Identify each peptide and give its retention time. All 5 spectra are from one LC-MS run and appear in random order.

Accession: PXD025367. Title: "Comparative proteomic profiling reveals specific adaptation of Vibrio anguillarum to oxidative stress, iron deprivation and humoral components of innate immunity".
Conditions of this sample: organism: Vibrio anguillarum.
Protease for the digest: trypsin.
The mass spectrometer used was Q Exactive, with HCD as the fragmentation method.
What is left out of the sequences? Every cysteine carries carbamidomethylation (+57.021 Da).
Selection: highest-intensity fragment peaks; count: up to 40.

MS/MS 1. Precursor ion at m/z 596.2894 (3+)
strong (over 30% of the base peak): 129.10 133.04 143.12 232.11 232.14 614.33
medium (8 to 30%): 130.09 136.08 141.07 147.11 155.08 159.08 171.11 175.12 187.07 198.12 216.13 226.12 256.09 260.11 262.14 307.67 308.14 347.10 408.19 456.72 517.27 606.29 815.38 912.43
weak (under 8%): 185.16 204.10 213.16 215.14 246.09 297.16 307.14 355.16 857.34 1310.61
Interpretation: GECVLTSKPPFYTCK (confidence 99%)
Matched peaks:
  147.11 y1 +K
  307.14 y2 +C
  408.19 y3 +T
  815.38 y6 +PFY
  912.43 y7 +P
  456.72 y7^2+
  187.07 b2 +GE
  347.10 b3 +C
  129.10 y1-H2O
  130.09 y1-NH3
  606.29 y10-NH3^2+
  159.08 a2
  133.04 immonium C(cam)
  136.08 immonium Y
RT: 21.8 min

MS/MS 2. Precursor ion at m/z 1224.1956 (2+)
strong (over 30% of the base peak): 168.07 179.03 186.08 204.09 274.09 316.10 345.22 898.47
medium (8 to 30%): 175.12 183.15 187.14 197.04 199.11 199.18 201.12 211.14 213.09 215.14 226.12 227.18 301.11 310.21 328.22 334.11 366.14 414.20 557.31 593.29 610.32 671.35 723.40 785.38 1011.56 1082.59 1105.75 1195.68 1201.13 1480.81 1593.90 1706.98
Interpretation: LLTINGEILGEVLAILNNPDGLR (confidence 99%)
Matched peaks:
  175.12 y1 +R
  345.22 y3 +GL
  557.31 y5 +PD
  671.35 y6 +N
  785.38 y7 +N
  898.47 y8 +L
  1011.56 y9 +I
  1082.59 y10 +A
  1195.68 y11 +L
  1480.81 y14 +GEV
  1593.90 y15 +L
  1706.98 y16 +I
  227.18 b2 +LL
  328.22 b3 +T
  310.21 b3-H2O
  723.40 b7-H2O
  199.18 a2
  187.14 int LT-CO
  213.09 int PD
  215.14 int LT
  301.11 int NGE
  414.20 int INGE
RT: 80.3 min

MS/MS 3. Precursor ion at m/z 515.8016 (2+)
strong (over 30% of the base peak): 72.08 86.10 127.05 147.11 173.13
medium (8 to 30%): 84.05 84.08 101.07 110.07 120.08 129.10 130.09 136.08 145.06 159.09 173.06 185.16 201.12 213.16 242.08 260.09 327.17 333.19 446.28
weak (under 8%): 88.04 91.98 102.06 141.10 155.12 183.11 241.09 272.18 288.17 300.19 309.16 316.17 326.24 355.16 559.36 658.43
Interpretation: GDSLVILWK (confidence 99%)
Matched peaks:
  147.11 y1 +K
  333.19 y2 +W
  446.28 y3 +L
  559.36 y4 +I
  658.43 y5 +V
  173.06 b2 +GD
  260.09 b3 +S
  129.10 y1-H2O
  130.09 y1-NH3
  316.17 y2-NH3
  242.08 b3-H2O
  355.16 b4-H2O
  145.06 a2
  173.13 int SL-CO
  183.11 int SL-H2O
  185.16 int LV-CO
  201.12 int SL
  213.16 int LV
  300.19 int SLV
  326.24 int LVI
  72.08 immonium V
  84.08 immonium K-NH3
  86.10 immonium L/I
  88.04 immonium D
  159.09 immonium W
RT: 36.3 min

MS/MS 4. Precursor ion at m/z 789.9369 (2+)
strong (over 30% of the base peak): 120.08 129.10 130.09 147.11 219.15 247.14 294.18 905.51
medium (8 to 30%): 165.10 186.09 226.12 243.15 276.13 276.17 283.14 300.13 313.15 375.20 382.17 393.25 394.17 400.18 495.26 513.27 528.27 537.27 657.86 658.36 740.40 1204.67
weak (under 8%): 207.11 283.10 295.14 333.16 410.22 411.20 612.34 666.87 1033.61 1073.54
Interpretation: VFQGNKPTNSIVFK (confidence 99%)
Matched peaks:
  147.11 y1 +K
  294.18 y2 +F
  393.25 y3 +V
  905.51 y8
  1033.61 y9 +K
  1204.67 y11 +GN
  666.87 y12^2+ +Q
  740.40 y13^2+ +F
  247.14 b2 +VF
  375.20 b3 +Q
  1073.54 b10
  537.27 b10^2+
  129.10 y1-H2O
  130.09 y1-NH3
  276.17 y2-H2O
  657.86 y12-H2O^2+
  658.36 y12-NH3^2+
  528.27 b10-H2O^2+
  219.15 a2
  186.09 int QG
  243.15 int NK
  276.13 int FQ
  295.14 int PTN-H2O
  300.13 int QGN
  313.15 int PTN
  333.16 int FQG
  400.18 int PTNS
  513.27 int PTNSI
  612.34 int PTNSIV
  120.08 immonium F
RT: 17.8 min

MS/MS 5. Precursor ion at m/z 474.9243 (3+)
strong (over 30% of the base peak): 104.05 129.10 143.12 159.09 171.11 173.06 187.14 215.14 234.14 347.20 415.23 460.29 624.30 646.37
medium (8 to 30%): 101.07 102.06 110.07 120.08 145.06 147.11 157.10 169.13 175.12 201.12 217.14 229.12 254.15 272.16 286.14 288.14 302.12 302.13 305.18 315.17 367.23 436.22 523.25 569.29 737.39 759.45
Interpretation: AVTISDVITSMASK (confidence 99%)
Matched peaks:
  147.11 y1 +K
  234.14 y2 +S
  305.18 y3 +A
  436.22 y4 +M
  523.25 y5 +S
  624.30 y6 +T
  737.39 y7 +I
  171.11 b2 +AV
  272.16 b3 +T
  129.10 y1-H2O
  254.15 b3-H2O
  367.23 b4-H2O
  569.29 b6-H2O
  143.12 a2
  302.13 int SDV
  104.05 immonium M
RT: 42.8 min